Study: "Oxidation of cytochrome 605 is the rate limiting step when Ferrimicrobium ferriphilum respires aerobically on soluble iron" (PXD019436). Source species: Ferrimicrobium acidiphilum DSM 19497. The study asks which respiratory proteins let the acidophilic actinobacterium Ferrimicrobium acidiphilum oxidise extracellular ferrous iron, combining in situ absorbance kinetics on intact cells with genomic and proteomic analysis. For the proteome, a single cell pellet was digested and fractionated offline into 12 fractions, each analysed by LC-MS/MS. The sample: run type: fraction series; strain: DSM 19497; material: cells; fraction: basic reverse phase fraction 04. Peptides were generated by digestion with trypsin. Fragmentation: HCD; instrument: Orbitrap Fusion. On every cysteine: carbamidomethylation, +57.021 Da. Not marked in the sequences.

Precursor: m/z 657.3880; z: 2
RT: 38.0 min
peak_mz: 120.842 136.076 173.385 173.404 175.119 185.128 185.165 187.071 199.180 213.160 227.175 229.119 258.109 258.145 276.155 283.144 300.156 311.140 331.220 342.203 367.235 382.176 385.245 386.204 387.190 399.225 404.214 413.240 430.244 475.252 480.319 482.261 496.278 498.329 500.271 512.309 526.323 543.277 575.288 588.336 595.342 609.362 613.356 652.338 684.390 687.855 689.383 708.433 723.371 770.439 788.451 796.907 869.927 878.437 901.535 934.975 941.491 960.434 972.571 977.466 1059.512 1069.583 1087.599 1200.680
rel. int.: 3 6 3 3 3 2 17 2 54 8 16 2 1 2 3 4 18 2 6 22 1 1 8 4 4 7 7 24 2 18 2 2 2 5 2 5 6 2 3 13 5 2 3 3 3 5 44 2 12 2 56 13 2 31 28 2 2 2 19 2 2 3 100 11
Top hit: IIDALVTLAQEK - firm, 99%
PTMs: none
Chemical formula: C59H104N14O19
Precursor mass error: +0.9 ppm
Explained intensity: 78%
Cleavages seen: 10 of 11
Protein: Thiol:disulfide interchange protein CycY (cycY, A0A0D8FTV3)
Protein positions: 172-183
Precursor neutral mass: 1312.761 Da
Ions assigned: 1087.599 (y10), 788.451 (y7), 199.180 (a2), 689.383 (y6), 901.535 (y8), 413.240 (b4), 342.203 (b3), 972.571 (y9), 475.252 (y4), 300.156 (internal IDA), 185.165 (internal LV-CO), 227.175 (b2), 588.336 (y5), 1200.680 (y11), 213.160 (internal LV), 385.245 (a4), 404.214 (y3), 399.225 (internal DALV), 526.323 (b5), 498.329 (a5), 387.190 (y3-NH3), 386.204 (y3-H2O), 1069.583 (y10-H2O), 276.155 (y2), 229.119 (internal ID), 187.071 (internal DA), 185.128 (internal AL), 708.433 (b7-H2O), 770.439 (y7-H2O), 258.145 (y2-H2O), 258.109 (internal QE)